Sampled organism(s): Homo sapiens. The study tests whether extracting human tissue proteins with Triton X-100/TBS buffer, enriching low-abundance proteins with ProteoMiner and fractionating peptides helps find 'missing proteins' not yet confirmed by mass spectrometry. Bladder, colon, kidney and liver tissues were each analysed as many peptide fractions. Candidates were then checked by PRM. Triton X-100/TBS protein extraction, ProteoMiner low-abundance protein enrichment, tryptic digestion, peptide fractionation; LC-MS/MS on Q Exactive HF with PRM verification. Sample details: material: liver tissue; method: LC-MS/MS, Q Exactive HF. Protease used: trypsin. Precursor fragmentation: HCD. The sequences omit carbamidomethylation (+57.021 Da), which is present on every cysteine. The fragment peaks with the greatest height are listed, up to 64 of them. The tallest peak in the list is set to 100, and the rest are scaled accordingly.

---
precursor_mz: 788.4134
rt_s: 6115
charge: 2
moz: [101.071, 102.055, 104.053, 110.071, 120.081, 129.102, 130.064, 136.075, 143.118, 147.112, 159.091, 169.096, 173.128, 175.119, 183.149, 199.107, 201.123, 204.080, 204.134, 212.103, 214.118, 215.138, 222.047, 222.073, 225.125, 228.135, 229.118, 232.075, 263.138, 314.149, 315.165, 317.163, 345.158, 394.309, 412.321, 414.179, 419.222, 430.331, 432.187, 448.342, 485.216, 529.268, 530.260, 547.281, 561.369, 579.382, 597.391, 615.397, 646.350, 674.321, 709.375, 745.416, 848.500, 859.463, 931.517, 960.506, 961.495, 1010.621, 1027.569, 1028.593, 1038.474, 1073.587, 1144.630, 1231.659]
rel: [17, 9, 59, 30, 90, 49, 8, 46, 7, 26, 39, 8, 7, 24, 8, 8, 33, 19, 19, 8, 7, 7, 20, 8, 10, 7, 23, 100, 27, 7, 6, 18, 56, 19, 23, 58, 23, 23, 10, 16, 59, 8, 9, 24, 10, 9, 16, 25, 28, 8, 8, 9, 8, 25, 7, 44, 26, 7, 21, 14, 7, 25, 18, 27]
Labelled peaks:
147.112 → y1
204.134 → y2
419.222 → y4
547.281 → y5
646.350 → y6
745.416 → y7
859.463 → y8
960.506 → y9
1073.587 → y10
1144.630 → y11
1231.659 → y12
232.075 → b2
345.158 → b3
432.187 → b4
129.102 → y1-H2O
529.268 → y5-H2O
530.260 → y5-NH3
414.179 → b4-H2O
485.216 → b5-H2O
204.080 → a2
317.163 → a3
173.128 → internal LS-CO
201.123 → internal LS
214.118 → internal NV
215.138 → internal IT
228.135 → internal VQ
315.165 → internal TNV
101.071 → imm. Q
104.053 → imm. M
Leading candidate: (+43.01)-GMLSAITNVVQNTGK, secure
PTMs: carbamylation on the N-terminus
Formula: C65H114N20O23S
Monoisotopic mass: 1574.8086 Da
Source protein: Protein NOXP20 (FAM114A1, Q8IWE2)
Residues: 207-221
Order taken from the database: G1-M2, N12-T13